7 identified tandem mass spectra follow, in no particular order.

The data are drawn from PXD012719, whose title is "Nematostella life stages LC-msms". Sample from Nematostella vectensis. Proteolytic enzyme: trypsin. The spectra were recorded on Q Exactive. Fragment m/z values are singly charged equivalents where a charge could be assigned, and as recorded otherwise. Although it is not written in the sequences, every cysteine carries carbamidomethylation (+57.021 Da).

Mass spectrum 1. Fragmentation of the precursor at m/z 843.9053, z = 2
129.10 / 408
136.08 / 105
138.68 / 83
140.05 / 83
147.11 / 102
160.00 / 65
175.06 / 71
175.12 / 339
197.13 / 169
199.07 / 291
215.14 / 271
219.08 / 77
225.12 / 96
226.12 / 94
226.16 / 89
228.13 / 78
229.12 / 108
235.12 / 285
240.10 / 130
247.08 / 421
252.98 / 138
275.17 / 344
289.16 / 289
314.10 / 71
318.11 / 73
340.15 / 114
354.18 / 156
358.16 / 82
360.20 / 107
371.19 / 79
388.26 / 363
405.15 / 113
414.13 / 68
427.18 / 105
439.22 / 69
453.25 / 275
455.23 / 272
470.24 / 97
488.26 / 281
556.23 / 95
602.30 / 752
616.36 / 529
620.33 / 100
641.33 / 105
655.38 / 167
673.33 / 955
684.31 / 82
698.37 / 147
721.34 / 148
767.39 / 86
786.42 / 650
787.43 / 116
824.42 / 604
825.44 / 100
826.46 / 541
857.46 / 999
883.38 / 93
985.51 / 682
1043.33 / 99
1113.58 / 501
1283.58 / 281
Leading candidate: ELDSEQQALANQANR
Conf.: 99%
Formula: C67H111N23O28
Fragment assignments:
* 175.12 = y1
* 215.14 = a2
* 225.12 = b2-H2O
* 229.12 = internal LD
* 289.16 = y2
* 340.15 = b3-H2O
* 358.16 = b3
* 360.20 = y3
* 427.18 = b4-H2O
* 488.26 = y4
* 556.23 = b5-H2O
* 602.30 = y5
* 673.33 = y6
* 786.42 = y7
* 857.46 = y8
* 883.38 = b8-H2O
* 985.51 = y9
* 1113.58 = y10

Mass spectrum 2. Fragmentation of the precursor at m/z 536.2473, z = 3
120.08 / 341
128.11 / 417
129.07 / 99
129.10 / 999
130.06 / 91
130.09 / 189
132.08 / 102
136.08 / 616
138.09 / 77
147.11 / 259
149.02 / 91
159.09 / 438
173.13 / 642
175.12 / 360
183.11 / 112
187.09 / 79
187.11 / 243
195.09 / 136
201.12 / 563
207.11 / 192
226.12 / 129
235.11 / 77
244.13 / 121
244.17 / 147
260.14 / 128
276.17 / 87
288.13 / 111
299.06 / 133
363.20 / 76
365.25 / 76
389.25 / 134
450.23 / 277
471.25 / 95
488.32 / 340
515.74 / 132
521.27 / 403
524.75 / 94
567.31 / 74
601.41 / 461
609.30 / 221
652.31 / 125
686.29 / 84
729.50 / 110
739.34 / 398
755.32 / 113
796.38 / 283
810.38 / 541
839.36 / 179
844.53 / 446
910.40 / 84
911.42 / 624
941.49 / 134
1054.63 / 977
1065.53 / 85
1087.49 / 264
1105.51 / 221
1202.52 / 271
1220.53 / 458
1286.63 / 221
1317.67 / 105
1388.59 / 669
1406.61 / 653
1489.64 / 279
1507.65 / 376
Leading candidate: VTWDGHTASMASTSR
Conf.: 99%
Formula: C66H103N21O24S
Fragment assignments:
* 159.09 = imm. W
* 173.13 = a2
* 175.12 = y1
* 183.11 = b2-H2O
* 195.09 = internal GH
* 201.12 = b2
* 260.14 = internal TW-CO
* 288.13 = internal TW
* 363.20 = y3
* 450.23 = y4
* 515.74 = y10-H2O++
* 521.27 = y5
* 524.75 = y10++
* 652.31 = y6
* 739.34 = y7
* 810.38 = y8
* 911.42 = y9
* 1087.49 = y11-H2O
* 1105.51 = y11
* 1202.52 = y12-H2O
* 1220.53 = y12
* 1388.59 = y13-H2O
* 1406.61 = y13
* 1489.64 = y14-H2O
* 1507.65 = y14

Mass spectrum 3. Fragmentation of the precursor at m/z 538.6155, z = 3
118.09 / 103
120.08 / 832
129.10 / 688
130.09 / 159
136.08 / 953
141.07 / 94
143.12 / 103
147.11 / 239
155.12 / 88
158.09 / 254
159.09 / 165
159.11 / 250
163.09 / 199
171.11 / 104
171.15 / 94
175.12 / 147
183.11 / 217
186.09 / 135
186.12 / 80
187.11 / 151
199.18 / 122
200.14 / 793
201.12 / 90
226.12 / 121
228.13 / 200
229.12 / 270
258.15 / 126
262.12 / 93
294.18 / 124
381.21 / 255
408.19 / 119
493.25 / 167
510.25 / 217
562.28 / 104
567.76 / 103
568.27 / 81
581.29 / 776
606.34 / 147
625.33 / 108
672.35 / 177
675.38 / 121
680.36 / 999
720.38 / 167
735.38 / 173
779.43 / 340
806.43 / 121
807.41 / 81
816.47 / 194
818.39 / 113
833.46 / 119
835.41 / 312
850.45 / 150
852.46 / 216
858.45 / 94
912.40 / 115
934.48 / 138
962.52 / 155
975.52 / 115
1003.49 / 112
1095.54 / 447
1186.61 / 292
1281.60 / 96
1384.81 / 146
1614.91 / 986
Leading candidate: NANKPFYVVAESFK
Conf.: 99%
Formula: C76H112N18O21
Fragment assignments:
* 120.08 = imm. F
* 129.10 = y1-H2O
* 130.09 = y1-NH3
* 136.08 = imm. Y
* 143.12 = internal VA-CO
* 147.11 = y1
* 158.09 = a2
* 171.11 = internal VA
* 186.09 = b2
* 294.18 = y2
* 381.21 = y3
* 408.19 = internal PFY
* 510.25 = y4
* 581.29 = y5
* 672.35 = b6
* 680.36 = y6
* 779.43 = y7
* 807.41 = p++
* 818.39 = b7-NH3
* 835.41 = b7
* 934.48 = b8
* 1186.61 = y10

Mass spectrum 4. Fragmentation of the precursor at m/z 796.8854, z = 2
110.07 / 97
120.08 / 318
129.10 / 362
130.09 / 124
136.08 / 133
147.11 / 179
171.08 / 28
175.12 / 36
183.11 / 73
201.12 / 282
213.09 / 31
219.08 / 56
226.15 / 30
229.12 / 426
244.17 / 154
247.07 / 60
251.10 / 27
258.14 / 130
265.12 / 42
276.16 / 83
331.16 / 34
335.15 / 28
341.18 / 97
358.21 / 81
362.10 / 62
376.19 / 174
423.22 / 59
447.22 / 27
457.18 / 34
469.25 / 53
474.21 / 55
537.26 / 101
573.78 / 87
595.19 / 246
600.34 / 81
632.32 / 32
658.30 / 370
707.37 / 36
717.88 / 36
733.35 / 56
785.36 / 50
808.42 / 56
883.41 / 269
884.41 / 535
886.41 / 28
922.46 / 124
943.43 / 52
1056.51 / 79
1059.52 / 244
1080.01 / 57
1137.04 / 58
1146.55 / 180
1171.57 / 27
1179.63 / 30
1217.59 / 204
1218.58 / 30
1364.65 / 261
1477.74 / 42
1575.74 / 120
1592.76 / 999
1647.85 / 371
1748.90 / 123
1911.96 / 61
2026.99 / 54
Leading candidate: DLFASHNTGINFEK
Conf.: 99%
Formula: C71H105N19O23
Fragment assignments:
* 110.07 = imm. H
* 120.08 = imm. F
* 129.10 = y1-H2O
* 130.09 = y1-NH3
* 147.11 = y1
* 201.12 = a2
* 229.12 = b2
* 258.14 = y2-H2O
* 276.16 = y2
* 376.19 = b3
* 423.22 = y3
* 447.22 = b4
* 537.26 = y4
* 573.78 = y10++
* 707.37 = y6
* 785.36 = b7
* 808.42 = y7
* 886.41 = b8
* 922.46 = y8
* 943.43 = b9
* 1056.51 = b10
* 1059.52 = y9
* 1146.55 = y10
* 1217.59 = y11
* 1364.65 = y12
* 1477.74 = y13
* 1592.76 = p

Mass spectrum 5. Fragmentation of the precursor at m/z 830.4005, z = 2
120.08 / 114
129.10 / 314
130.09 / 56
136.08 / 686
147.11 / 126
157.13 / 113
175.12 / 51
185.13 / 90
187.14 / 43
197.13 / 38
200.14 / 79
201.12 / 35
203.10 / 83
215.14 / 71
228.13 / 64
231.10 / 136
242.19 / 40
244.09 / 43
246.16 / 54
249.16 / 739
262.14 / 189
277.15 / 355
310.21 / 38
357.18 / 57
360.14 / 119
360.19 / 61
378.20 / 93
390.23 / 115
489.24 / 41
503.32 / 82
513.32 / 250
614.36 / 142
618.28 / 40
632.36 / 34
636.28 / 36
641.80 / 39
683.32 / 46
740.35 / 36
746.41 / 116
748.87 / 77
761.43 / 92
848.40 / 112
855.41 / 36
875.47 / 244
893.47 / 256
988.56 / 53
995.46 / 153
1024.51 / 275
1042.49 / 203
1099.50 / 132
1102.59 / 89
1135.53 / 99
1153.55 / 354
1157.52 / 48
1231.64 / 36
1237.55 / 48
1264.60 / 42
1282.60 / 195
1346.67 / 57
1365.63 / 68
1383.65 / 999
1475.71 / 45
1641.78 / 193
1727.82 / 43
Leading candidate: YLTEEMFNELKDK
Conf.: 99%
Formula: C74H114N16O25S
Fragment assignments:
* 120.08 = imm. F
* 129.10 = y1-H2O
* 130.09 = y1-NH3
* 136.08 = imm. Y
* 147.11 = y1
* 187.14 = internal LT-CO
* 197.13 = internal LT-H2O
* 203.10 = internal TE-CO
* 215.14 = internal LT
* 231.10 = internal TE
* 242.19 = internal LK
* 244.09 = internal NE
* 249.16 = a2
* 262.14 = y2
* 277.15 = b2
* 357.18 = internal NEL
* 360.14 = internal TEE
* 360.19 = b3-H2O
* 378.20 = b3
* 390.23 = y3
* 489.24 = b4-H2O
* 503.32 = y4
* 618.28 = b5-H2O
* 632.36 = y5
* 641.80 = y10++
* 683.32 = y11-H2O++
* 740.35 = y12-NH3++
* 746.41 = y6
* 748.87 = y12++
* 875.47 = y7-H2O
* 893.47 = y7
* 1024.51 = y8
* 1153.55 = y9
* 1264.60 = y10-H2O
* 1282.60 = y10
* 1365.63 = y11-H2O
* 1383.65 = y11

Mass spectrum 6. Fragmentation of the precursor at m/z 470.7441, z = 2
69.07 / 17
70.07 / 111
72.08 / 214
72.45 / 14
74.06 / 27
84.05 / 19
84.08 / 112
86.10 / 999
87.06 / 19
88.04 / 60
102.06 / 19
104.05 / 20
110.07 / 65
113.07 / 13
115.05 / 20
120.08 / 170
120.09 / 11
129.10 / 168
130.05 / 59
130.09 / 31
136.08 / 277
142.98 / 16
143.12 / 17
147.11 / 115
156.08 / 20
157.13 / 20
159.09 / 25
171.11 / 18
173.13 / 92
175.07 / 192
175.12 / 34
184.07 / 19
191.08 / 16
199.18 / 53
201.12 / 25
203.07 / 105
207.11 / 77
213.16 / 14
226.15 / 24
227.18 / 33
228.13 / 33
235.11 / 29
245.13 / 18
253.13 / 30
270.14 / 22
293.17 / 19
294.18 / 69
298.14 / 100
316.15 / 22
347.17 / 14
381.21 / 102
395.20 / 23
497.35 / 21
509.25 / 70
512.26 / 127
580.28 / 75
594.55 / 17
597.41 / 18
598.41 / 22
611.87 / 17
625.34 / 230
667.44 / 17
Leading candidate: DSLLMSFK
Conf.: 98%
Formula: C42H69N9O13S
Fragment assignments:
* 84.08 = imm. K-NH3
* 86.10 = imm. L/I
* 88.04 = a1
* 104.05 = imm. M
* 120.08 = imm. F
* 129.10 = y1-H2O
* 130.09 = y1-NH3
* 147.11 = y1
* 173.13 = internal SL-CO
* 175.07 = a2
* 199.18 = internal LL-CO
* 201.12 = internal SL
* 203.07 = b2
* 207.11 = internal SF-CO
* 227.18 = internal LL
* 235.11 = internal SF
* 245.13 = internal LM
* 294.18 = y2
* 298.14 = b3-H2O
* 316.15 = b3
* 381.21 = y3
* 512.26 = y4
* 625.34 = y5

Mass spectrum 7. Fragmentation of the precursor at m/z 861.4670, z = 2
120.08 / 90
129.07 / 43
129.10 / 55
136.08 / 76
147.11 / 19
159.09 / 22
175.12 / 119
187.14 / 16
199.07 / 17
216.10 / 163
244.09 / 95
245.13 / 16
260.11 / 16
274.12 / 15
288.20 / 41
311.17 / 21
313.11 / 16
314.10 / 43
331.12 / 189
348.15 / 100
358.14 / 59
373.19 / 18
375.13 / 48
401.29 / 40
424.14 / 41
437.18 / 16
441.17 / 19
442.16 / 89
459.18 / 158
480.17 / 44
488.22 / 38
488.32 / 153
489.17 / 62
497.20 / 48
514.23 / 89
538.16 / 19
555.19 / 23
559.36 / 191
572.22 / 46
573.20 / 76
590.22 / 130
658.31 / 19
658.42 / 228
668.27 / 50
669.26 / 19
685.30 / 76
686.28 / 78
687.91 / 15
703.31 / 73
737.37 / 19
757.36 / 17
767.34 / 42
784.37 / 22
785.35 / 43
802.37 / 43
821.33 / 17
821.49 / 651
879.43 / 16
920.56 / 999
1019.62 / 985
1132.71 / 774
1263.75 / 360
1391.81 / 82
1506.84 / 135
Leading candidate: TNDQMLVVYVASLIR
Conf.: 99%
Formula: C76H128N20O23S
Fragment assignments:
* 136.08 = imm. Y
* 175.12 = y1
* 199.07 = b2-NH3
* 216.10 = b2
* 244.09 = internal DQ
* 245.13 = internal ML
* 260.11 = internal QM
* 288.20 = y2
* 313.11 = b3-H2O
* 314.10 = b3-NH3
* 331.12 = b3
* 358.14 = internal NDQ
* 373.19 = internal QML
* 375.13 = internal DQM
* 401.29 = y3
* 441.17 = b4-H2O
* 442.16 = b4-NH3
* 459.18 = b4
* 488.22 = internal DQML
* 488.32 = y4
* 489.17 = internal NDQM
* 559.36 = y5
* 572.22 = b5-H2O
* 573.20 = b5-NH3
* 590.22 = b5
* 658.42 = y6
* 685.30 = b6-H2O
* 686.28 = b6-NH3
* 703.31 = b6
* 784.37 = b7-H2O
* 785.35 = b7-NH3
* 802.37 = b7
* 821.49 = y7
* 920.56 = y8
* 1019.62 = y9
* 1132.71 = y10
* 1263.75 = y11
* 1391.81 = y12
* 1506.84 = y13